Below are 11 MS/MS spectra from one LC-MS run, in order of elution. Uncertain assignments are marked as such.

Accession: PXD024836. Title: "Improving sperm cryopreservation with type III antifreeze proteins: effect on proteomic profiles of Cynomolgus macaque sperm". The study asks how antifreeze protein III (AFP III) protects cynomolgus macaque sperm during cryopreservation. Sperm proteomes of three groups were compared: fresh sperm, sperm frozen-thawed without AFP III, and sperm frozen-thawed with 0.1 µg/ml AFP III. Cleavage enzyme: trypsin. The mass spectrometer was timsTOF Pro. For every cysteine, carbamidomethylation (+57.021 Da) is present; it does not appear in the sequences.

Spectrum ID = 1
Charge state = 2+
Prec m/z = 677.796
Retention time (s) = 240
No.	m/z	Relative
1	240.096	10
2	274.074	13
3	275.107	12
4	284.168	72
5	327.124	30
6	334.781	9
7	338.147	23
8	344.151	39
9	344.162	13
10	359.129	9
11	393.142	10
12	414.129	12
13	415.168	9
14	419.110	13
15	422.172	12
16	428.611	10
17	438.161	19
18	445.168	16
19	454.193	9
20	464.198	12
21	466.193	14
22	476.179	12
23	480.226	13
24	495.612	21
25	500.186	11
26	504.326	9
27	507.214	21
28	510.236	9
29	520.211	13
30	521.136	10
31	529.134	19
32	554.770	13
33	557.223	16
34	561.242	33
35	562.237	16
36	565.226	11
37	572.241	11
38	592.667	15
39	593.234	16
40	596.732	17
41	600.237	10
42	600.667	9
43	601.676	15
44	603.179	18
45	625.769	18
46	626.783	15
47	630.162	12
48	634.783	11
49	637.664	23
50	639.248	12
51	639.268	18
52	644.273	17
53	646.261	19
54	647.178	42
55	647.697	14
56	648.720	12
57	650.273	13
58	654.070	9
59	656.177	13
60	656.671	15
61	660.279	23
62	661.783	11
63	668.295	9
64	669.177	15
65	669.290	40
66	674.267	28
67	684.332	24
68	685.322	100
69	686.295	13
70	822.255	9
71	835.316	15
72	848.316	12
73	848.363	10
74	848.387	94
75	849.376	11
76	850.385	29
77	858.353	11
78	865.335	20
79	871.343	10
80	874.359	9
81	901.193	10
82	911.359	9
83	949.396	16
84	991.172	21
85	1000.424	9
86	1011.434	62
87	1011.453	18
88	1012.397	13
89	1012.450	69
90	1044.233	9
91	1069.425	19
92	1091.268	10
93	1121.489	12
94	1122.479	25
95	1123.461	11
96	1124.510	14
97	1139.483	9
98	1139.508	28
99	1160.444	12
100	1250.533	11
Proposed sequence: SQQYYSNAQ[+0.9840]HK - likely, 75%; else SQQYYSN[+0.9840]AQHK - unlikely, 20%
Peak annotations under the best match:
685.322	y6
848.387	y7
284.168	y2
669.290	precursor-17^2+
327.124	b3-17
1139.508	y9
1122.479	y9-17
338.147	internal AQ[+0.9840]H
507.214	b4
625.769	y10-17^2+
1011.453	y8
344.162	b3
1121.489	y9-18
1250.533	y10-17
871.343	b7
668.295	y6-17

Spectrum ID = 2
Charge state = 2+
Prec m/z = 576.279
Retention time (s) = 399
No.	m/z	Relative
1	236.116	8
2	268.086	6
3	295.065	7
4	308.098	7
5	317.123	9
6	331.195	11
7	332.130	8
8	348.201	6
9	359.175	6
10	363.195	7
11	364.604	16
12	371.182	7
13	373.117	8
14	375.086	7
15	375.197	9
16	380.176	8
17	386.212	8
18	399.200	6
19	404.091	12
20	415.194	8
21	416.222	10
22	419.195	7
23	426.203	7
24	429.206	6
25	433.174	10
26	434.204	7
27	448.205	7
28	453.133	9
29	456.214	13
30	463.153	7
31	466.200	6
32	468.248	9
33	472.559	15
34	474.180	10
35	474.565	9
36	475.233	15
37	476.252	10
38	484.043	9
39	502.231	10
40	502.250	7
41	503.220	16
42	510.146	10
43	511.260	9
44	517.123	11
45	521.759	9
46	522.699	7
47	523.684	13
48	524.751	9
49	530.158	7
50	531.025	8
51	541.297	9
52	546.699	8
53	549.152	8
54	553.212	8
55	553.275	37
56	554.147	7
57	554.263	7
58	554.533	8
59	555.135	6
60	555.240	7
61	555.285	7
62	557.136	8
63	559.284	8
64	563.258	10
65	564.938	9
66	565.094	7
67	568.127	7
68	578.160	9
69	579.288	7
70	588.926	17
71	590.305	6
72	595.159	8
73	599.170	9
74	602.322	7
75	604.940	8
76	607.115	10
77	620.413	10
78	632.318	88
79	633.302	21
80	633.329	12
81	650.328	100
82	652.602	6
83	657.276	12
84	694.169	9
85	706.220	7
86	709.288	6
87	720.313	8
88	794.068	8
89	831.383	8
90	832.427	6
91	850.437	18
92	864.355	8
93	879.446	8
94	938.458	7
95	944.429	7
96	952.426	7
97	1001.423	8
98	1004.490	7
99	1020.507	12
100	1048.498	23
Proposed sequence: MT[-18.0106]SSLPHSPGR - possible, 50%; else MTS[-18.0106]SLPHSPGR - unlikely, 35%; else MTSS[-18.0106]LPHSPGR - unlikely, 5%
Peak annotations under the best match:
650.328	y6
632.318	y6-18
553.275	y5
633.302	y6-17
850.437	y8
1020.507	y10
502.231	b5
416.222	y4
419.195	internal PHSP
502.250	y10-17^2+
832.427	y8-18
399.200	y4-17

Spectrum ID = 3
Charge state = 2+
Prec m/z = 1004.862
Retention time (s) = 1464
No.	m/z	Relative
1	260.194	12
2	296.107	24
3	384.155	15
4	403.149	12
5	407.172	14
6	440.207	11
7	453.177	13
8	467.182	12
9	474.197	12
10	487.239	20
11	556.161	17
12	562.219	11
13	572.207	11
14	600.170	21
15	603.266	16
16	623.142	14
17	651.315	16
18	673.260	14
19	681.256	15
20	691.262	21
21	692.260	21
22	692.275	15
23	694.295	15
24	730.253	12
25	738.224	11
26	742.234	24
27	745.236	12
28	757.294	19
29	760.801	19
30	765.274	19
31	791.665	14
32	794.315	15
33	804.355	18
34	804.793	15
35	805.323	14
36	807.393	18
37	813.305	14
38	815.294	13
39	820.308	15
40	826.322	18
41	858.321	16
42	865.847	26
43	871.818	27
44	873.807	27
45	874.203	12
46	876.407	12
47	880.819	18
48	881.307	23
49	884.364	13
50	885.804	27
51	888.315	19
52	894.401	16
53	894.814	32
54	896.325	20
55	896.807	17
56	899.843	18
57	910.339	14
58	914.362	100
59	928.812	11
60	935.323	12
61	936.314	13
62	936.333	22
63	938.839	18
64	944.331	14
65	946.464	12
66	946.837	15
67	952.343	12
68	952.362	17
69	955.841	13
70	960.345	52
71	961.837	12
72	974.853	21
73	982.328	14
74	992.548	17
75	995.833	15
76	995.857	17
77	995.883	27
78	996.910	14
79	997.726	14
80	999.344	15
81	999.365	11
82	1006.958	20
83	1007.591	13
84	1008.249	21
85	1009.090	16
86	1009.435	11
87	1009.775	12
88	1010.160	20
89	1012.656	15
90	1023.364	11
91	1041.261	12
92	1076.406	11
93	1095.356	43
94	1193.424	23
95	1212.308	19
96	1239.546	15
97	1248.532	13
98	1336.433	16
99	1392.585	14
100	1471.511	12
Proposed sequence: GKDTCEEDCPGSTMGYMA - confident, 99%
Monoisotopic mass: 2007.7318 Da; Explained intensity: 22%
Peak annotations:
914.362	y9
960.345	b17^2+
1095.356	b9
894.814	b16^2+
885.804	b16-18^2+
691.262	b6
995.857	precursor-18^2+
820.308	b7
384.155	y3
673.260	y6
453.177	internal TMGY
474.197	internal PGSTM
935.323	b8
562.219	b5
572.207	y5

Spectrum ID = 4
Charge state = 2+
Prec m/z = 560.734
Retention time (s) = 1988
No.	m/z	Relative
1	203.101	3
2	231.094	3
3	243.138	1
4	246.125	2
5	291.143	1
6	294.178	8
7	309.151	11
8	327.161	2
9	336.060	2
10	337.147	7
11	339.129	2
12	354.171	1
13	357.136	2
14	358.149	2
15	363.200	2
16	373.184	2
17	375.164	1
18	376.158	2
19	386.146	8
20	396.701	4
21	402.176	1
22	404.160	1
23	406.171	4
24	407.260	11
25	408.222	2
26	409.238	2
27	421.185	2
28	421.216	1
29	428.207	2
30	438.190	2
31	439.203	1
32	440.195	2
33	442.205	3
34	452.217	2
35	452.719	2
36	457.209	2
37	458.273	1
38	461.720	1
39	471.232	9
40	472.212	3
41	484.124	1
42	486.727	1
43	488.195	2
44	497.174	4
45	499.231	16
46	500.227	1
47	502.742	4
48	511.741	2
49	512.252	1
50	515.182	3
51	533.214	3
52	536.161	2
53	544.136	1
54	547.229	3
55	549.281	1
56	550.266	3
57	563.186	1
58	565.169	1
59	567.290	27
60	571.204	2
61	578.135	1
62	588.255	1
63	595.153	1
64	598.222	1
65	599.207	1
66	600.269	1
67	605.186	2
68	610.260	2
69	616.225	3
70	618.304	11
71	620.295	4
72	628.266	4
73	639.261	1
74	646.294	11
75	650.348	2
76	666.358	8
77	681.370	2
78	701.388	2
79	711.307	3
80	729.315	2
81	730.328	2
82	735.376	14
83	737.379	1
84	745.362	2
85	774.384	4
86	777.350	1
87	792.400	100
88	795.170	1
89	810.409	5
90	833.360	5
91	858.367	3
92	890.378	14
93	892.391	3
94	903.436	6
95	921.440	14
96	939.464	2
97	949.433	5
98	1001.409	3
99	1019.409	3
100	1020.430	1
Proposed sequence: TEGS[+79.9663]VCLFK - confident, 99%
Monoisotopic mass: 1119.4672 Da; Explained intensity: 52%
Peak annotations:
792.400	y7-98
567.290	y4
735.376	y6-98
921.440	y8-98
890.378	y7
407.260	y3
666.358	y5
294.178	y2
833.360	y6
396.701	y7-98^2+
1019.409	y8
1001.409	y8-18
616.225	b6-98
550.266	y4-17
231.094	b2
203.101	a2
729.315	b7-98
421.185	internal CLF
357.136	b4-98
511.741	precursor-98^2+
536.161	b5-18
373.184	internal VCL
549.281	y4-18
484.124	internal GS[+79.9663]VC

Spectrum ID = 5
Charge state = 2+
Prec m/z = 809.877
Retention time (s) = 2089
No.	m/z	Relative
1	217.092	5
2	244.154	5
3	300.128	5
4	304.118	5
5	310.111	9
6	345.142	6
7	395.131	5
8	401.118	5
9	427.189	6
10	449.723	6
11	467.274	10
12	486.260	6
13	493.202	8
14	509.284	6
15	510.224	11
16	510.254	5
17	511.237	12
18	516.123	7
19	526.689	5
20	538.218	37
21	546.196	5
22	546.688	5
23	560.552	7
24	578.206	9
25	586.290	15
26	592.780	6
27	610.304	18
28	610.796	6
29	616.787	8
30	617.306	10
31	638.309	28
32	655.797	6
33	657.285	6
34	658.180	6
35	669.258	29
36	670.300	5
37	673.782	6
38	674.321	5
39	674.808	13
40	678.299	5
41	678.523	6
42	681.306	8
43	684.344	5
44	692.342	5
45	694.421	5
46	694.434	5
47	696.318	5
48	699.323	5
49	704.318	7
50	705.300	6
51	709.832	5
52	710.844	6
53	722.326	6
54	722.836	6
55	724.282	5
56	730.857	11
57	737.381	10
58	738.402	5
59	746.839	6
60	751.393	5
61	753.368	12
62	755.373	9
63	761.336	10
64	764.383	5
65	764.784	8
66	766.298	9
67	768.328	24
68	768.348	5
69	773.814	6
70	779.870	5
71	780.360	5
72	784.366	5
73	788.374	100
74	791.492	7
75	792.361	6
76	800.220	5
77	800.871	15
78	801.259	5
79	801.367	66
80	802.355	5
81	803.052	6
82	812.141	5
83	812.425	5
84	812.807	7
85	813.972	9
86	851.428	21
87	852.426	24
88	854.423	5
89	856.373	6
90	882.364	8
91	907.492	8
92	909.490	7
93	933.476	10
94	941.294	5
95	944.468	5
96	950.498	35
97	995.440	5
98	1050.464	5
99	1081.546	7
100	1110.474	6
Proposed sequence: DIDGHMVNLDK[+43.0058]YR - probable, 90%
Monoisotopic mass: 1617.7569 Da; Explained intensity: 33%
Peak annotations:
801.367	precursor-17^2+
538.218	b5
950.498	y7
669.258	b6
638.309	y10^2+
768.328	b7
851.428	y6
800.871	precursor-18^2+
510.224	a5
737.381	y5
933.476	y7-17
310.111	internal DGH
882.364	b8
1081.546	y8
509.284	y3
1110.474	b10
995.440	b9

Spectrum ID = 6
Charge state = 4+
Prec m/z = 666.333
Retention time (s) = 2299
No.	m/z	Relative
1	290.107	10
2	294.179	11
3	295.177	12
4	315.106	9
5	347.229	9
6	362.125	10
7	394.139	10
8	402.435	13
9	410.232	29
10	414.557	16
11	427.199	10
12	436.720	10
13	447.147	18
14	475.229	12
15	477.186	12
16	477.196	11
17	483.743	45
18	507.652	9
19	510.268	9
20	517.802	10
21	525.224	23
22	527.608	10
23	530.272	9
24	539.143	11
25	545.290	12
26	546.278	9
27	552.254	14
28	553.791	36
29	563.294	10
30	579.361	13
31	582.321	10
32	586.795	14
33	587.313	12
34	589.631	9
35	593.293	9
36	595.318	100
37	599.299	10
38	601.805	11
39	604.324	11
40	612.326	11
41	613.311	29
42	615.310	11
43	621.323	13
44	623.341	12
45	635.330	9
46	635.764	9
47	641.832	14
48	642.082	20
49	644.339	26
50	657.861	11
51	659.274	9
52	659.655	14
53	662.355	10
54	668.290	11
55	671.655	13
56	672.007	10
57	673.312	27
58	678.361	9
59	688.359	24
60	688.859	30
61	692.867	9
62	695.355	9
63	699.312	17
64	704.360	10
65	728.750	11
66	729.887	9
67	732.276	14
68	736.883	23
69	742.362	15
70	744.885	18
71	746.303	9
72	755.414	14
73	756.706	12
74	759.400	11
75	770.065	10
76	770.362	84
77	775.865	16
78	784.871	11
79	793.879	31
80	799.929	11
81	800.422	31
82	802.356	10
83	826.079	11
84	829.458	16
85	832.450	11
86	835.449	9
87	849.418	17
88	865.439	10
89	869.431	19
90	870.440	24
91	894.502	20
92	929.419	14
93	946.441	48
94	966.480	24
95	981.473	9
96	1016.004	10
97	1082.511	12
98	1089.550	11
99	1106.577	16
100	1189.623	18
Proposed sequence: EELRPIRPDT[+79.9663]PPSKPVAFEEFK - probable, 85%; else other - unlikely, 15%
Monoisotopic mass: 2661.3204 Da; Explained intensity: 40%
Peak annotations:
595.318	b10-98^2+
770.362	y6
483.743	y8^2+
553.791	b9^2+
688.859	y12^2+ 13C
410.232	internal PPSK
673.312	internal PVAFEE
688.359	y12^2+
966.480	y8
642.082	precursor-98^4+ 13C
894.502	b7
869.431	y7
1189.623	b10-98
775.865	b13-18^2+
1106.577	b9
552.254	y4
641.832	precursor-98^4+
475.229	y8-17^2+
545.290	b9-17^2+
784.871	b13^2+
294.179	y2
799.929	b14-98^2+
601.805	y20^4+
1089.550	b9-17
704.360	b18^3+
510.268	b4-18
729.887	y13-98^2+

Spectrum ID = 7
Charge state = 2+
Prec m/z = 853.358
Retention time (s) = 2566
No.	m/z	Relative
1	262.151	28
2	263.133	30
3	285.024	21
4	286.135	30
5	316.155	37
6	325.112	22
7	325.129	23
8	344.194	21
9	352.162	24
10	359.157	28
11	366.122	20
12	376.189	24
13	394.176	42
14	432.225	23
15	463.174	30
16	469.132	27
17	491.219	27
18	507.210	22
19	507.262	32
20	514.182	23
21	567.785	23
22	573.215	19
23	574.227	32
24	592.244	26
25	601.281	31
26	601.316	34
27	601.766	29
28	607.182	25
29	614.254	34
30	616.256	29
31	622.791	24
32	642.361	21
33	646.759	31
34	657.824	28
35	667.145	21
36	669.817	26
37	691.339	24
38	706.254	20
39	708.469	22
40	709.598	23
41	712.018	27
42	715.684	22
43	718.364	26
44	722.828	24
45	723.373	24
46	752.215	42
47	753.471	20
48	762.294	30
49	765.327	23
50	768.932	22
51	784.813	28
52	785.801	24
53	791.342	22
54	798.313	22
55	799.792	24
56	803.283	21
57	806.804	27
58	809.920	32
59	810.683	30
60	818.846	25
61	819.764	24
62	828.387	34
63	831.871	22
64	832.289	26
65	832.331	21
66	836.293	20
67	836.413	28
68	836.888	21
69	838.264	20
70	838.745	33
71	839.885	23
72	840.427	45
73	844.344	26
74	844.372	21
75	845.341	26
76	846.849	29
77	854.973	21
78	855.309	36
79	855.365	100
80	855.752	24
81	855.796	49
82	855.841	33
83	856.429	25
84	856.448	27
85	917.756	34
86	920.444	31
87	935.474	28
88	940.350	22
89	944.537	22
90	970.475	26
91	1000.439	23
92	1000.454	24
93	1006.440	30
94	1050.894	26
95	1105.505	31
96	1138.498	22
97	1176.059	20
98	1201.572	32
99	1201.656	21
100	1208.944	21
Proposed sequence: no peptide assigned

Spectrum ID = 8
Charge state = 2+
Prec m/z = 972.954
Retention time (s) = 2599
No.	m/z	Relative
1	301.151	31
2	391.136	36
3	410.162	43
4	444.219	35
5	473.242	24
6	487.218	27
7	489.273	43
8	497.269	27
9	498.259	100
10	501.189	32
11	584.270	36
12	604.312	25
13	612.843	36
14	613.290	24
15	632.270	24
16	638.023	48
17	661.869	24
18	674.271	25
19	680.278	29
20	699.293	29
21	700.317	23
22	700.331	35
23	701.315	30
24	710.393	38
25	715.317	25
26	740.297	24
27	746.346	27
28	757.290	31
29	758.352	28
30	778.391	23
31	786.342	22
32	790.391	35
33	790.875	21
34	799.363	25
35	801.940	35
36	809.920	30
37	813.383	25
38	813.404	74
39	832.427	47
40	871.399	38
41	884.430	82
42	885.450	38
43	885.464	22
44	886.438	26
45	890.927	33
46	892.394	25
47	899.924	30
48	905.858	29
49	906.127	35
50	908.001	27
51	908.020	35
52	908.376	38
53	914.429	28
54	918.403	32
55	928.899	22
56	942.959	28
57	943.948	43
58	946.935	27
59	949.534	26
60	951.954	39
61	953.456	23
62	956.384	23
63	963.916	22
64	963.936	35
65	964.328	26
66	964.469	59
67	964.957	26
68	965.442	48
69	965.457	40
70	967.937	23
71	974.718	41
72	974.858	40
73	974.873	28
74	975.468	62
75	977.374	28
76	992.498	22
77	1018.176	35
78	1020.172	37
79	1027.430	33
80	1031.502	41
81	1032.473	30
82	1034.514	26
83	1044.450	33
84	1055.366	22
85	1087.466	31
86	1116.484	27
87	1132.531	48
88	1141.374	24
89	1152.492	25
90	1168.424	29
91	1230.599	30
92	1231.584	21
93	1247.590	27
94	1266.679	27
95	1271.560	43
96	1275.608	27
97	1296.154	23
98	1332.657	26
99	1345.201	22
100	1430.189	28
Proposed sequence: K[+43.0058]EIDDAAQFAISDPEPR - probable, 90%
Monoisotopic mass: 1943.9225 Da; Explained intensity: 20%
Peak annotations:
498.259	y4
884.430	y8
813.404	y7
964.469	precursor-17^2+
1132.531	b10
1031.502	y9
700.331	y6
1044.450	b9-17
301.151	b2
1230.599	y11
914.429	b8
1332.657	b12
715.317	b6
613.290	y5
786.342	b7

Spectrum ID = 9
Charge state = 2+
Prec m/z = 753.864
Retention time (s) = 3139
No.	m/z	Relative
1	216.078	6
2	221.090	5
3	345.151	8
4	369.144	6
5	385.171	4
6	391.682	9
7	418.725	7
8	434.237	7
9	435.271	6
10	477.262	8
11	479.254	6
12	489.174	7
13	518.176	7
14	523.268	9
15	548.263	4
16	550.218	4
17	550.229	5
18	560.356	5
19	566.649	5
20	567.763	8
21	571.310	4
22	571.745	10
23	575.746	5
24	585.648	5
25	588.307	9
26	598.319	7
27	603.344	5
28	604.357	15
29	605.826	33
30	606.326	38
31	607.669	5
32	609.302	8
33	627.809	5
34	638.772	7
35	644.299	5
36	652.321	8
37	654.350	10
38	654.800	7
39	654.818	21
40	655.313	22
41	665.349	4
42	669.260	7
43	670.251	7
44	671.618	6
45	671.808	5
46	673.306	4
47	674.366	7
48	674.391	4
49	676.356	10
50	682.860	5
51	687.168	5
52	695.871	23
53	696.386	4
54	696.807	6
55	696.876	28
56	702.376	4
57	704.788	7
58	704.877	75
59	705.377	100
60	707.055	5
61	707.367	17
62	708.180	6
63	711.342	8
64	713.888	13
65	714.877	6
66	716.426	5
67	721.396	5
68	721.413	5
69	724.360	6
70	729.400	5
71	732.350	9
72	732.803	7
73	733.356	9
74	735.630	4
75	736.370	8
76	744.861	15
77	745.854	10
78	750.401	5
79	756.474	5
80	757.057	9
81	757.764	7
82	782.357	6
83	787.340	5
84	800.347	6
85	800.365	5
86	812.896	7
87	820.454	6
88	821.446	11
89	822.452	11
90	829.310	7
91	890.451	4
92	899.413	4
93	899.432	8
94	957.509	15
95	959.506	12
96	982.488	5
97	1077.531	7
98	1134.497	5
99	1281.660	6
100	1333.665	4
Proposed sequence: TPS[+79.9663]LAHLVTCLSK - possible, 55%; else other - possible, 45%
Peak annotations:
705.377	precursor-98^2+ 13C
704.877	precursor-98^2+
606.326	y11-98^2+ 13C
605.826	y11-98^2+
654.818	y11^2+
707.367	y6
957.509	y8
744.861	precursor-18^2+
654.350	y12-98^2+
571.745	b10-18^2+
588.307	b11-98^2+
391.682	b7-18^2+
899.432	b8
479.254	y8^2+
820.454	y7
782.357	b7-18
435.271	internal LAHL
800.365	b7
550.229	b5
671.808	b12-18^2+

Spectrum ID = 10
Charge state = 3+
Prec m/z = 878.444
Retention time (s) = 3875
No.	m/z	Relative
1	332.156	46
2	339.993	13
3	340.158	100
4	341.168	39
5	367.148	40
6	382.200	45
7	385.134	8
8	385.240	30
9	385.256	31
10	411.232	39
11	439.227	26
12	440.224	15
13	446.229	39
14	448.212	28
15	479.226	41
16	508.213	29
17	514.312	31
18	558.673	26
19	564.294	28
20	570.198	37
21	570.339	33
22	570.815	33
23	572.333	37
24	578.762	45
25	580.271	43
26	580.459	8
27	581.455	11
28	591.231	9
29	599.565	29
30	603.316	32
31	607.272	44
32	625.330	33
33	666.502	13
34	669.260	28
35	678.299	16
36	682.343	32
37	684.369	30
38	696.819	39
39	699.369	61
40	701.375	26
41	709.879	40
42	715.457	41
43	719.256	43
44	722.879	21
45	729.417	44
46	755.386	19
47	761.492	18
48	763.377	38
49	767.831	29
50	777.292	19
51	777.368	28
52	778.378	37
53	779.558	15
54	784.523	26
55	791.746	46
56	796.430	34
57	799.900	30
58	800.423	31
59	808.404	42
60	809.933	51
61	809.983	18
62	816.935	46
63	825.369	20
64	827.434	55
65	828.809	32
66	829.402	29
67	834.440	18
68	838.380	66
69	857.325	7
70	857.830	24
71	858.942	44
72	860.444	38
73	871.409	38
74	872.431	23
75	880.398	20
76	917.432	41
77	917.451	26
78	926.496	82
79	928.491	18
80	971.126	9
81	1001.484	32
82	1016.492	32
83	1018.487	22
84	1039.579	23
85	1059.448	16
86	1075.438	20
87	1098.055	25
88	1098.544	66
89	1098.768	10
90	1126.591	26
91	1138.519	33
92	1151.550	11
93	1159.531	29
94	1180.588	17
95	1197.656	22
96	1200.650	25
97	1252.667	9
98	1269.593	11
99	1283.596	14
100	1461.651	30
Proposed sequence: [+26.0157]-AGGAGVPAFYTPTGYGTLVQEGGAPIR - possible, 40%; else other - possible, 60%
Peak annotations:
340.158	b5
926.496	y9
699.369	y7
827.434	y8
858.942	y17^2+
580.271	internal PAFYT
808.404	y16^2+
479.226	internal PAFY
411.232	a6
570.339	y6
570.815	y11^2+
682.343	y7-17
385.256	y3
799.900	y16-17^2+
439.227	b6
917.451	b10
1098.055	y21^2+
872.431	precursor-18^3+
1039.579	y10
1197.656	y12
1018.487	b11

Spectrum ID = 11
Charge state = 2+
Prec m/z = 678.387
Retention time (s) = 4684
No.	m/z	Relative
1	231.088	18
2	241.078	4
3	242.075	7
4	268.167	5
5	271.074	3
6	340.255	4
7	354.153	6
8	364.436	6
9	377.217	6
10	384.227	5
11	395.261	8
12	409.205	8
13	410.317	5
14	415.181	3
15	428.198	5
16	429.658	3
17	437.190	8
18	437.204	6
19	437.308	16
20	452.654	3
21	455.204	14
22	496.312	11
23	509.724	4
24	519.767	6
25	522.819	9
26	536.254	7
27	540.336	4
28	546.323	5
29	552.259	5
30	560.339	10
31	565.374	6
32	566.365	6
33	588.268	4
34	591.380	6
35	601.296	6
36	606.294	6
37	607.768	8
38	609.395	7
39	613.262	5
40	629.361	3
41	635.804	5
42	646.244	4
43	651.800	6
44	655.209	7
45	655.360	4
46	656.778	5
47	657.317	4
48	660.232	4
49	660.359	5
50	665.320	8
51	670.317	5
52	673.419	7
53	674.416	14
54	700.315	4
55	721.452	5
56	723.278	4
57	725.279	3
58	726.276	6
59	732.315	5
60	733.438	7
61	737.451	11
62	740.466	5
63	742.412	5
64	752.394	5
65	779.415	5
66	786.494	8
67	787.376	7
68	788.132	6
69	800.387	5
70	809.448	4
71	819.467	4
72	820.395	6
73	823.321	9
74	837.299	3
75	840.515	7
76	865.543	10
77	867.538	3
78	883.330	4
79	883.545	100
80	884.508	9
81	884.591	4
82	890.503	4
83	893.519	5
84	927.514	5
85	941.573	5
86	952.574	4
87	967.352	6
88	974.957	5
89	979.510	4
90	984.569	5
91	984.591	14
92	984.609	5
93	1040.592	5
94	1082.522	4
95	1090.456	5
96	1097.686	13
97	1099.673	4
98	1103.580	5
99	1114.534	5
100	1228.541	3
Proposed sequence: EELTPLILATQK - confident, 99%
Monoisotopic mass: 1354.7708 Da; Explained intensity: 30%
Peak annotations:
883.545	y8
437.308	internal PLIL
455.204	b4-18
1097.686	y10
865.543	y8-18
560.339	y5
786.494	y7
609.395	internal PLILAT
673.419	y6
984.609	y9
552.259	b5-18
241.078	b2-18
340.255	internal LIL
540.336	y10-18^2+